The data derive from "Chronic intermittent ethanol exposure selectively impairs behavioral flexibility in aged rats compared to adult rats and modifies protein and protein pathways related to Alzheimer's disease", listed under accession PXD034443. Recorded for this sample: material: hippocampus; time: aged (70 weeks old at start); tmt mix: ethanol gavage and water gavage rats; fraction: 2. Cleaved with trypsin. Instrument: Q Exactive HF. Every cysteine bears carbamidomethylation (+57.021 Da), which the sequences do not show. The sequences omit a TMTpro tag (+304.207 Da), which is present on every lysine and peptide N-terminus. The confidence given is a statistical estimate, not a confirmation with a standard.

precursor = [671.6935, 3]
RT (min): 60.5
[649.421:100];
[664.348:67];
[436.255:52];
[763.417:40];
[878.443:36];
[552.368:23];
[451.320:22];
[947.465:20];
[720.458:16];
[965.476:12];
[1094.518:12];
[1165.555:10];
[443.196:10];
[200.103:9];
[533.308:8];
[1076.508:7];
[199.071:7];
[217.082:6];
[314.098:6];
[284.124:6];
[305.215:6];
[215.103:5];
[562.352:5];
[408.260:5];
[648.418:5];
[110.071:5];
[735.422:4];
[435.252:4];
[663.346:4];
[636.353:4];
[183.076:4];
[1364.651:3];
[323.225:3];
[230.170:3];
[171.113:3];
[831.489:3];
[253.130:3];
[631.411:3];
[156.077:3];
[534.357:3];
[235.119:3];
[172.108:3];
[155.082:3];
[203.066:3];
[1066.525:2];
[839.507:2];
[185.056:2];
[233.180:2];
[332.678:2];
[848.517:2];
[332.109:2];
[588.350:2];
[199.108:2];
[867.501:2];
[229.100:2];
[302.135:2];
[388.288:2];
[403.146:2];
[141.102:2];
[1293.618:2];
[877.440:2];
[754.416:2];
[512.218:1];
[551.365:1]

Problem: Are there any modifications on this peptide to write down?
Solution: No.

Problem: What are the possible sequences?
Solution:
  MPMVDSEAQAPTK | 99%

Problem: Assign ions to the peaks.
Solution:
171.113: internal PT-CO
172.108: internal AQ-CO
185.056: internal DS-H2O
199.071: internal SE-H2O
199.108: internal PT
200.103: internal AQ
203.066: internal DS
215.103: internal VD
217.082: internal SE
229.100: internal PM
284.124: internal VDS-H2O
302.135: internal VDS
305.215: cleaved tag
314.098: internal DSE-H2O
332.109: internal DSE
403.146: internal DSEA
408.260: a1
436.255: b1
443.196: internal PMVD
451.320: y1
533.308: b2
534.357: y2-H2O
552.368: y2
631.411: y3-H2O
636.353: a3
649.421: y3
664.348: b3
720.458: y4
735.422: a4
763.417: b4
831.489: y5-NH3
848.517: y5
878.443: b5
947.465: b6-H2O
965.476: b6
1066.525: a7
1076.508: b7-H2O
1094.518: b7
1165.555: b8
1293.618: b9
1364.651: b10

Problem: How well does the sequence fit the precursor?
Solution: Compared with the calculated m/z (671.6929), the error amounts to +0.9 ppm.

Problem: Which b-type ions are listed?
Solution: b1, b2, b3, b4, b5, b6, b7, b8, b9 and b10.

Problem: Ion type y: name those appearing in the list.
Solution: y1, y2, y3, y4 and y5.

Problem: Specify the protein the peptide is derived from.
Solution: Muscarinic acetylcholine receptor M1 (Chrm1, P08482), residues 304 to 316.